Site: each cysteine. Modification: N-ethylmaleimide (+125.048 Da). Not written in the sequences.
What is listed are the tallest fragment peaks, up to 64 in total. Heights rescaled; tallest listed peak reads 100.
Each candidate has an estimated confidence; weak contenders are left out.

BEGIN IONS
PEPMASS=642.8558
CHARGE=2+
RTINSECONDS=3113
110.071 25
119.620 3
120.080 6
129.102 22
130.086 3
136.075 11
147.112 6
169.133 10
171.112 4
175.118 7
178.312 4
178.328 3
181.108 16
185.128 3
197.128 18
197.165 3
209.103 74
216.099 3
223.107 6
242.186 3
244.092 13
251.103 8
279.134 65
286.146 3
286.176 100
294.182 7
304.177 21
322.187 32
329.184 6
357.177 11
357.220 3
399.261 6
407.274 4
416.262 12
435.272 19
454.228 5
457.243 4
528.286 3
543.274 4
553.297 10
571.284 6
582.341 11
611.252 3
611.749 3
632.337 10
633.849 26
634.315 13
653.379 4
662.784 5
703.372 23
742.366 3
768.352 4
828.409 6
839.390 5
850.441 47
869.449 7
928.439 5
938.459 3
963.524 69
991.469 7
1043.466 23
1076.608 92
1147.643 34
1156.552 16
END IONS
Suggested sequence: HAILFATDVAAR - 99%
Modifications: none | Molecular formula: C58H93N17O16 | Calculated mass: 1283.6986 Da | Mass error: -1.2 ppm | Matched intensity: 56% | Bonds covered: 8 of 11 | Precursor neutral mass: 1283.697 Da
What each peak is:
y10: 1076.608
b2: 209.103
y9: 963.524
y8: 850.441
y11: 1147.643
b3: 322.187
precursor-H2O^2: 633.849
imm. H: 110.071
y7: 703.372
b3-H2O: 304.177
b4: 435.272
a2: 181.108
y4: 416.262
internal-DVAA: 357.177
b5: 582.341
y6: 632.337
y1: 175.118
b8: 869.449
imm. F: 120.080
b6: 653.379
a4: 407.274
internal-VA: 171.112
internal-AI: 185.128

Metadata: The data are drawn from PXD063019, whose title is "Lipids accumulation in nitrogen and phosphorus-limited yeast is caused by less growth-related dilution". The study covers Yarrowia lipolytica and Rhodotorula toruloides. Experimental condition: strain: IFO0880; material: cells; method: label-free data-dependent acquisition, Orbitrap Fusion Lumos. The proteins had been digested by trypsin. The fragmentation method was HCD.